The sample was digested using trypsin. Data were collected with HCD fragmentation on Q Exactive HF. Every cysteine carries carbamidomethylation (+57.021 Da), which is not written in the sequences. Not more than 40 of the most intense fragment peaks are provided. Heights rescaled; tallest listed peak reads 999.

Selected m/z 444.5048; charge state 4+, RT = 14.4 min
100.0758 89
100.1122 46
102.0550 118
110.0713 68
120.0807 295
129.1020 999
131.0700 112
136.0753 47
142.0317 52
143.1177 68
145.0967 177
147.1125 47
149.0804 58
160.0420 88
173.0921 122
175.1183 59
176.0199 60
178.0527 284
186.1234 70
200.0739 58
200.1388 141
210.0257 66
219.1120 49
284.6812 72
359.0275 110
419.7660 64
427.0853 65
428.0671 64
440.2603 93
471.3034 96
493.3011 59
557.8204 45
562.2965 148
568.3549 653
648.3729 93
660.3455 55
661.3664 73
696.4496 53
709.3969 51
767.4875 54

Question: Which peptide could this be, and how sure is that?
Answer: ATGKGFVEFAAKPPARK
Assignment confidence: confident, 99%
Alternatives: nothing close

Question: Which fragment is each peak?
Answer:
147.1125  y1
471.3034  y4
568.3549  y5
284.6812  y5(2+)
696.4496  y6
767.4875  y7
419.7660  y8(2+)
493.3011  y9(2+)
557.8204  y10(2+)
709.3969  y13(2+)
173.0921  b2
562.2965  b6
661.3664  b7
129.1020  y1-18
145.0967  a2
186.1234  internal-GK
200.1388  internal-AK
219.1120  internal-FA
102.0550  immonium E
120.0807  immonium F

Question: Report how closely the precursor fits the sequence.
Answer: The error is +0.6 ppm relative to the theoretical m/z of 444.5045.

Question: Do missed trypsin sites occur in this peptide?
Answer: 2 skipped, after K4 and R16.